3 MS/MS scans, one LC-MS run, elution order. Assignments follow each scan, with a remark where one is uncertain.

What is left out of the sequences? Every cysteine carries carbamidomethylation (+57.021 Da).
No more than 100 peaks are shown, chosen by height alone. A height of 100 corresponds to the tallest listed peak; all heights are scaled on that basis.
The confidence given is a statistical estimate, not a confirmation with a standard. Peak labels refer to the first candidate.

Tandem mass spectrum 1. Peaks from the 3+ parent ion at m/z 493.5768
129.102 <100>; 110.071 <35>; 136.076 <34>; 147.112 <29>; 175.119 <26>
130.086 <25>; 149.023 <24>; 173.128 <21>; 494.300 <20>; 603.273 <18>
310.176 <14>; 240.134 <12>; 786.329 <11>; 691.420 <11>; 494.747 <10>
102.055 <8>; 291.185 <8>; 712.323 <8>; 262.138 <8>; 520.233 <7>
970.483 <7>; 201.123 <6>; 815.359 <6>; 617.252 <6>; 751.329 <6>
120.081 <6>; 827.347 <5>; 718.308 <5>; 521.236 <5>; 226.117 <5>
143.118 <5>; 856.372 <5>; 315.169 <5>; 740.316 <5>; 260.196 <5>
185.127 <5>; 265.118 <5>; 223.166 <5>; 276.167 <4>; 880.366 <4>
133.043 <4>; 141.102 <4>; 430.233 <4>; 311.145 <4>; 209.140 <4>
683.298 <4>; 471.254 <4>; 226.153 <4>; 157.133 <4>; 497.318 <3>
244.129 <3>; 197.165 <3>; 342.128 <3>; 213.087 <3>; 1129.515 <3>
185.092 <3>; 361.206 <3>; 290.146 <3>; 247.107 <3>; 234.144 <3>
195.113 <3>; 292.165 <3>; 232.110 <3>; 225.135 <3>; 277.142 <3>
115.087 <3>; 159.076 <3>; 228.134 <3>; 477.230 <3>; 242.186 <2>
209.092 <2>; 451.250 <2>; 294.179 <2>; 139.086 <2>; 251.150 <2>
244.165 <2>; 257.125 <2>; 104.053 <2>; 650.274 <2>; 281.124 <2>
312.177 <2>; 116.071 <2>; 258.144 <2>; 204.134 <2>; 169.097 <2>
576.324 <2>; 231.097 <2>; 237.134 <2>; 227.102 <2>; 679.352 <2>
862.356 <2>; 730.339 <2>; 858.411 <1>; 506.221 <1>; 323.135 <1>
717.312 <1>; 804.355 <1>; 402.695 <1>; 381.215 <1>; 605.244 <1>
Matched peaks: y1 +K 147.112, y2 +D 262.138, y3 +V 361.206, y5 +EC 650.274, y6 +T 751.329, y7 +E 880.366, b2 +KL 242.186, b4 +ND 471.254, y1-H2O 129.102, y1-NH3 130.086, y2-H2O 244.129, y7-H2O 862.356, imm. E 102.055, imm. C(cam) 133.043
Best candidate: KLNDKETECVDK [90%]
Mods: only the fixed ones
Monoisotopic mass: 1477.7083 Da
Bonds covered: 8 of 11
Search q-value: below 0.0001
Protein's organism: Schistosoma mansoni
Probably mixed in: GTSGYTEDR (2+, m/z 493.21): b2 159.076, y1 175.119, y2 290.146, y4 520.233, y5 683.298, y6 740.316, y7 827.347

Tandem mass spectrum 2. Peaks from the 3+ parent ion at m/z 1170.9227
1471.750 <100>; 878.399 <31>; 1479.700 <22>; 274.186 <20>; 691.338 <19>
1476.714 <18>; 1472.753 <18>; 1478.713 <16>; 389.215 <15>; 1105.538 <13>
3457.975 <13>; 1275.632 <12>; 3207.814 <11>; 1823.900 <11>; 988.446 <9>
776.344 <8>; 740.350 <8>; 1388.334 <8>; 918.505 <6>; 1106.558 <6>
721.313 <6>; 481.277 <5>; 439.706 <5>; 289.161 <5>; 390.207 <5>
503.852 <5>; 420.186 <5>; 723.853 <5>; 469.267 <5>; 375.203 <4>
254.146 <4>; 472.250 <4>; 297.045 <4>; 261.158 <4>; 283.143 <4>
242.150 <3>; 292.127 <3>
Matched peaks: y2 +VR 274.186, y7 878.399, y7 2+ 439.706, y9 +NI 1105.538, y11 +GI 1275.632, y13 +PV 1471.750, b2 +FL 261.158, b3 +Q 389.215, internal-LQ 242.150, internal-PVGIN 481.277, y13 13C 1472.753
Best candidate: FLQPDFTSLDVVTFATSGIPVGINIPNYDDVR [60%]

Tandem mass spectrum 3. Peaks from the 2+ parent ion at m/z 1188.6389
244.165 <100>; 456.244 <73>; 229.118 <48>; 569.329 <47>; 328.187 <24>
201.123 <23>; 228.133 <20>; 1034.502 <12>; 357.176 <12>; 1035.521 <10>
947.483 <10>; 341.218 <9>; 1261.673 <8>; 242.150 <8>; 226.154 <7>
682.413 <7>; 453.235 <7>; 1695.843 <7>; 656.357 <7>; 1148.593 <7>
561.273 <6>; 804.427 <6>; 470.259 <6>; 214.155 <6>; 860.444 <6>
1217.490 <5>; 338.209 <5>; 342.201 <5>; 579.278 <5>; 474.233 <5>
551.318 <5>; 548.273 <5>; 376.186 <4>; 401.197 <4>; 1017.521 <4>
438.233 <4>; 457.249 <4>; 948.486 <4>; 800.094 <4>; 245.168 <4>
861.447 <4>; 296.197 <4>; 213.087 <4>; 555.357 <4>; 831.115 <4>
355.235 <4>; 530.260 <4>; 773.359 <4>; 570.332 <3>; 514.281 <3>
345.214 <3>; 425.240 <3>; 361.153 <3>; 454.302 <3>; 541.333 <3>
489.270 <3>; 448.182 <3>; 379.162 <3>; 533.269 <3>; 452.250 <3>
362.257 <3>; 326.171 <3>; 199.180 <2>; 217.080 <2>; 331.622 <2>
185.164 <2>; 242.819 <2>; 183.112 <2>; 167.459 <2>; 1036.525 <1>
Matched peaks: y2 +PK 244.165, y6 656.357, y8 +GF 860.444, y9 +S 947.483, b2 +DL 229.118, b3 +V 328.187, b4 +Q 456.244, b5 +L 569.329, b6 +L 682.413, y2-H2O 226.154, b4-H2O 438.233, b5-H2O 551.318, a2 201.123, a5 541.333, internal-PD 213.087, internal-QL-CO 214.155, internal-DT 217.080, internal-VQ 228.133, internal-QL 242.150, internal-LPD 326.171, internal-LVQ 341.218, internal-QLL 355.235, internal-LFD 376.186, internal-SSGF 379.162, internal-LVQL 454.302, internal-LLFD 489.270, y2 13C 245.168, b4 13C 457.249, b5 13C 570.332, y8 13C 861.447, y9 13C 948.486
Best candidate: DLVQLLFDTALLSSGFSLPDPK [90%]
Mods: none
Monoisotopic mass: 2375.2624 Da
Bonds covered: 9 of 21
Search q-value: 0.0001

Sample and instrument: Organism of origin: Schistosoma mansoni. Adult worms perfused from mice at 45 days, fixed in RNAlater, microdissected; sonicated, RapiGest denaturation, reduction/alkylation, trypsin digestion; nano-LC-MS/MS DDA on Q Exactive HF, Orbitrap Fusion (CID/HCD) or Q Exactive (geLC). Recorded for this sample: material: male head; time: adult, 45 days after mouse infection; sex: male. The protein sample was treated with trypsin for digestion.